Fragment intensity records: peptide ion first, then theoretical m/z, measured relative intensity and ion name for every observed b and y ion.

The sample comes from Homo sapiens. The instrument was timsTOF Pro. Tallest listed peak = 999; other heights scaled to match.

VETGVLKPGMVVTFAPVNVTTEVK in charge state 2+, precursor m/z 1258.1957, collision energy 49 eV
375.224 ... 265 (y3)
387.187 ... 505 (b4)
476.271 ... 518 (y4)
486.256 ... 927 (b5)
577.319 ... 819 (y5)
599.340 ... 999 (b6)
676.388 ... 842 (y6)
727.435 ... 855 (b7)
790.430 ... 842 (y7)
824.488 ... 265 (b8)
986.552 ... 265 (y9)
1012.550 ... 277 (b10)
1057.589 ... 493 (y10)
1111.618 ... 289 (b11)
1204.657 ... 241 (y11)
1311.734 ... 277 (b13)

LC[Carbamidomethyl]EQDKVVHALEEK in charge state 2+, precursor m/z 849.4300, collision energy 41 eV
274.122 ... 557 (b2)
276.155 ... 344 (y2)
403.165 ... 999 (b3)
405.198 ... 884 (y3)
518.282 ... 606 (y4)
531.223 ... 328 (b4)
589.319 ... 770 (y5)
726.378 ... 655 (y6)
774.345 ... 459 (b6)
825.446 ... 180 (y7)
873.413 ... 884 (b7)
924.515 ... 164 (y8)
972.482 ... 672 (b8)
1167.637 ... 737 (y10)
1295.695 ... 180 (y11)

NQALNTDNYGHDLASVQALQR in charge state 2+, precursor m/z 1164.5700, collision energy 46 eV
243.109 ... 282 (b2)
303.178 ... 494 (y2)
314.146 ... 540 (b3)
416.262 ... 999 (y3)
427.230 ... 118 (b4)
487.299 ... 517 (y4)
541.273 ... 670 (b5)
615.357 ... 694 (y5)
642.321 ... 247 (b6)
714.426 ... 423 (y6)
757.348 ... 717 (b7)
801.458 ... 235 (y7)
871.390 ... 270 (b8)
872.495 ... 353 (y8)
985.579 ... 376 (y9)
1034.454 ... 329 (b9)
1228.534 ... 329 (b11)
1237.665 ... 458 (y11)
1294.686 ... 118 (y12)
1527.682 ... 153 (b14)

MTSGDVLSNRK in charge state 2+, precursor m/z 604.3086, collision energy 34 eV
233.095 ... 210 (b2)
303.214 ... 999 (y2)
417.257 ... 410 (y3)
492.176 ... 389 (b5)
504.289 ... 452 (y4)
617.373 ... 431 (y5)
716.441 ... 641 (y6)
831.468 ... 368 (y7)
888.490 ... 347 (y8)
975.522 ... 305 (y9)
1076.569 ... 484 (y10)

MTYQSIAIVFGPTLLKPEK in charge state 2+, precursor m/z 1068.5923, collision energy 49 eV
373.208 ... 999 (y3)
501.303 ... 850 (y4)
524.217 ... 552 (b4)
611.249 ... 164 (b5)
614.387 ... 328 (y5)
724.333 ... 418 (b6)
727.471 ... 179 (y6)
795.371 ... 611 (b7)
925.572 ... 149 (y8)
982.593 ... 686 (y9)
1007.523 ... 313 (b9)
1129.662 ... 537 (y10)
1228.730 ... 328 (y11)
1612.967 ... 164 (y15)

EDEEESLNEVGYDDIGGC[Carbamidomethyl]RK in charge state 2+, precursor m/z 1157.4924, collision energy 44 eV
374.119 ... 912 (b3)
463.245 ... 811 (y3)
503.162 ... 362 (b4)
577.287 ... 854 (y5)
632.205 ... 145 (b5)
690.372 ... 999 (y6)
719.237 ... 145 (b6)
805.398 ... 709 (y7)
920.425 ... 680 (y8)
1075.406 ... 680 (b9)
1083.489 ... 174 (y9)
1140.510 ... 739 (y10)
1174.475 ... 391 (b10)
1368.621 ... 521 (y12)

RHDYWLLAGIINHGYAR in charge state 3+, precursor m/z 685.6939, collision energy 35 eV
286.632 ... 279 (b4++)
302.154 ... 396 (y5++)
359.175 ... 298 (y6++)
379.672 ... 415 (b5++)
409.194 ... 798 (b3)
409.219 ... 65 (y3)
415.717 ... 856 (y7++)
436.214 ... 460 (b6++)
466.241 ... 402 (y4)
472.259 ... 396 (y8++)
492.756 ... 441 (b7++)
500.770 ... 318 (y9++)
528.275 ... 571 (b8++)
536.288 ... 584 (y10++)
556.785 ... 726 (b9++)
572.258 ... 999 (b4)
592.830 ... 370 (y11++)
603.300 ... 480 (y5)
613.327 ... 305 (b10++)
717.343 ... 435 (y6)
758.337 ... 759 (b5)
823.944 ... 285 (y14++)
830.427 ... 811 (y7)
871.421 ... 869 (b6)
905.463 ... 71 (b15++)
943.511 ... 298 (y8)
984.505 ... 363 (b7)
1000.532 ... 590 (y9)
1055.542 ... 389 (b8)
1071.569 ... 65 (y10)
1112.564 ... 448 (b9)
1184.653 ... 156 (y11)
1225.648 ... 195 (b10)
1297.738 ... 71 (y12)
1452.775 ... 169 (b12)

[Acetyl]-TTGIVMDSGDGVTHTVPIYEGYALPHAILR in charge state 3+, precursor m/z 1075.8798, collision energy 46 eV
288.203 ... 283 (y2)
353.722 ... 424 (y6++)
401.287 ... 354 (y3)
410.264 ... 416 (y7++)
415.219 ... 734 (b4)
445.782 ... 433 (y8++)
472.324 ... 310 (y4)
527.314 ... 274 (y9++)
555.825 ... 371 (y10++)
609.383 ... 389 (y5)
620.346 ... 433 (y11++)
701.878 ... 548 (y12++)
706.436 ... 981 (y6)
707.319 ... 539 (b14++)
757.843 ... 389 (b15++)
806.946 ... 999 (y14++)
807.377 ... 592 (b16++)
819.520 ... 221 (y7)
847.387 ... 97 (b8)
856.480 ... 416 (y15++)
890.557 ... 186 (y8)
907.004 ... 416 (y16++)
912.446 ... 256 (b18++)
975.533 ... 486 (y17++)
993.977 ... 221 (b19++)
1026.057 ... 699 (y18++)
1053.620 ... 195 (y9)
1058.499 ... 451 (b20++)
1075.591 ... 486 (y19++)
1076.456 ... 88 (b11)
1087.010 ... 362 (b21++)
1104.102 ... 486 (y20++)
1110.642 ... 486 (y10)
1161.616 ... 106 (y21++)
1168.541 ... 760 (b22++)
1175.525 ... 407 (b12)
1190.126 ... 318 (y22++)
1204.060 ... 212 (b23++)
1239.684 ... 327 (y11)
1260.602 ... 195 (b24++)
1377.658 ... 822 (b26++)
1413.176 ... 433 (b27++)
1612.885 ... 256 (y14)
1613.748 ... 88 (b16)